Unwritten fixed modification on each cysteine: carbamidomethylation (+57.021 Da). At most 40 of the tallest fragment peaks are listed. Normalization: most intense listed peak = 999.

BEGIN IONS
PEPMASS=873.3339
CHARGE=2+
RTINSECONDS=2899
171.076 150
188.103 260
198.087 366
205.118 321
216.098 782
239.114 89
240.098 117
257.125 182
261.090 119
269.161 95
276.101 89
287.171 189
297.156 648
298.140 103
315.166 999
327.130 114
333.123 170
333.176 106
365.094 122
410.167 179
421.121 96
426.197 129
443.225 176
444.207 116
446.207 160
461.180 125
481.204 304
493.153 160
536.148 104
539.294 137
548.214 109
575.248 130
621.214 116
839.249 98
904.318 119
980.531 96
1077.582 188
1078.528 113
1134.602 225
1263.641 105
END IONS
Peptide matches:
1) NTVMECDACGM(ox)QQSV	90%
PTMs: oxidation on M11; Explained intensity: 70%; Cleavages seen: 6 of 14; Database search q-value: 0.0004; Organism: Homo sapiens; Specificity: one end was not made by the enzyme; Residues the ladder does not order: N1-T2, C6-Q12, S14-V15
Annotation: {"b3": 315.166, "b2": 216.098, "b3-H2O": 297.156, "b2-H2O": 198.087, "y2": 205.118, "a2": 188.103, "a3": 287.171, "internal QQ": 257.125, "y4-H2O": 443.225, "internal GM(ox)Q": 333.123, "b4": 446.207, "internal CGM(ox)Q": 493.153, "b5": 575.248, "internal GM(ox)QQ": 461.180, "internal CGM(ox)": 365.094, "b8-NH3": 904.318, "internal ME": 261.090, "y4-NH3": 444.207, "y3": 333.176, "internal MECD": 536.148, "b3-NH3": 298.140, "internal MEC": 421.121, "internal M(ox)Q": 276.101}

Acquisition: Source species: Homo sapiens. Spatial proteomics of human lumbar intervertebral discs from a young and an aged cadaver, sampling 11 locations (outer and inner annulus fibrosus, nucleus pulposus and transition zone) across three disc levels to build a reference proteome and describe age-related changes. Experimental condition: material: intervertebral disc; extract: 4M guanidine hydrochloride extract, tryptic peptides; fraction: high pH reversed-phase fraction 2. Proteolysis was carried out with trypsin. Instrument: Orbitrap Fusion Lumos (fragmentation by HCD).